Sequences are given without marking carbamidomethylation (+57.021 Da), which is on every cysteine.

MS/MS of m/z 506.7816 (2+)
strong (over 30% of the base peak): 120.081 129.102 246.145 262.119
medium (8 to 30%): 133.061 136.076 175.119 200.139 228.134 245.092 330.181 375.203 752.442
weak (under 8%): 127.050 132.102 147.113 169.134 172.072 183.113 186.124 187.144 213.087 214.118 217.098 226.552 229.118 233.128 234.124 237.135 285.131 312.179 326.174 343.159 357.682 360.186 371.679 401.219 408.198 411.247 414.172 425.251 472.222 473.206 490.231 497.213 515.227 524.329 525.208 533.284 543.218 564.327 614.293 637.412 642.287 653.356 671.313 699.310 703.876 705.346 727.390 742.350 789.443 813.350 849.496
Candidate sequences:
* YPDLIVHR | 90%
Modifications: none; Elemental formula: C47H73N13O12; Monoisotopic mass: 1011.5502 Da; Protein: Ribonuclease R (rnr, H9UB40); Residues: 555-562; Precursor neutral mass: 1011.549 Da; Stretches of unproven order: none
What each peak is: 136.076 imm(Y), 175.119 y1, 233.128 a2, 312.179 y2, 411.247 y3, 425.251 y7++, 524.329 y4, 637.412 y5, 752.442 y6, 849.496 y7

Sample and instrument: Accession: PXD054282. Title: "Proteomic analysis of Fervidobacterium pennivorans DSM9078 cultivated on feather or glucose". This sample is of Fervidobacterium pennivorans DSM 9078 origin. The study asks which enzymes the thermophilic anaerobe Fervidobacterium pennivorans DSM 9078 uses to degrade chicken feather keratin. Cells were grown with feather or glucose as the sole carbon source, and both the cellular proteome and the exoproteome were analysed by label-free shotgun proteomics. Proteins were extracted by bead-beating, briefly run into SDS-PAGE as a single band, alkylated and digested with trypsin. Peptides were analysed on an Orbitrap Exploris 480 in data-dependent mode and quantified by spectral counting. Recorded for this sample: strain: DSM 9078; genome: CP003260. Proteins were cut into peptides with trypsin. Recorded on Orbitrap Exploris 480.